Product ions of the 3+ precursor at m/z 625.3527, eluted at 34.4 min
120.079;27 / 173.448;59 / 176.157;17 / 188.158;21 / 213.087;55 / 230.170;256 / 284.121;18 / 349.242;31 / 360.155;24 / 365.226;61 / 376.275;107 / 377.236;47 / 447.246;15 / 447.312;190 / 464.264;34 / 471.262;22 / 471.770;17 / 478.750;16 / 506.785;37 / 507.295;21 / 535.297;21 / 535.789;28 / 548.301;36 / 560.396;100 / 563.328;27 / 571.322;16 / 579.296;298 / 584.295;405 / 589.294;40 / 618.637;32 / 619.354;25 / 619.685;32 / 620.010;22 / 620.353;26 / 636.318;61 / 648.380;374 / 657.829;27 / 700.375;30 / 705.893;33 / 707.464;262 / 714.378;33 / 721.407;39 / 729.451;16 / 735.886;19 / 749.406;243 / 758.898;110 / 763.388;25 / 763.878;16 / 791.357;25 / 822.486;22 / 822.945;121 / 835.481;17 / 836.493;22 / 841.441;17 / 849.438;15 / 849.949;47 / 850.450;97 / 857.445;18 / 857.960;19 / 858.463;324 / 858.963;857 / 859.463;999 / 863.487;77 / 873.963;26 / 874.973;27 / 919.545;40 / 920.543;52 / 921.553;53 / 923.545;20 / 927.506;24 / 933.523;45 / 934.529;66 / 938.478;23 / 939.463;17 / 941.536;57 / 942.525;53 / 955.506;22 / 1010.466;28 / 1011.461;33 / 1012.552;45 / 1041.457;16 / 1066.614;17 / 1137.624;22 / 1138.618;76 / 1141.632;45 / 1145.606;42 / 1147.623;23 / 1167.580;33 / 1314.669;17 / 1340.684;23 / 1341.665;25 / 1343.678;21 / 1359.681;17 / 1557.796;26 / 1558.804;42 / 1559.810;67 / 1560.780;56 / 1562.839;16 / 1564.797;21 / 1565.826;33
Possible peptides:
1) [+229.1629]-FSDGLIAPDFLAK[+229.1629] with a sodium ion in place of a proton (+21.982 Da) (unlocalised), probability 0.90
Neutral mass: 1873.036 Da
Fragment matches: 120.079: imm. F, 230.170: whole tag, 349.242: a1, 376.275: y1, 377.236: b1, 447.312: y2, 471.262: y6^2, 506.785: y7^2, 560.396: y3, 563.328: y8^2, 579.296: b3, 619.354: precursor-H2O^3, 619.685: precursor-H2O^3 isotope, 636.318: b4, 648.380: y10^2, 705.893: y11^2, 707.464: y4, 721.407: a5, 749.406: b5, 933.523: b7, 1167.580: b9

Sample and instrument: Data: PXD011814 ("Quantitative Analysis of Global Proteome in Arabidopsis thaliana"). The sample was prepared from Arabidopsis thaliana. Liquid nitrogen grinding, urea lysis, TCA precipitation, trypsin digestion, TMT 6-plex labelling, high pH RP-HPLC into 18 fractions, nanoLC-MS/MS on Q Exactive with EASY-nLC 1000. Conditions of this sample: material: seedling. Enzymatic digestion was performed using trypsin. Run on Q Exactive, fragmented with HCD.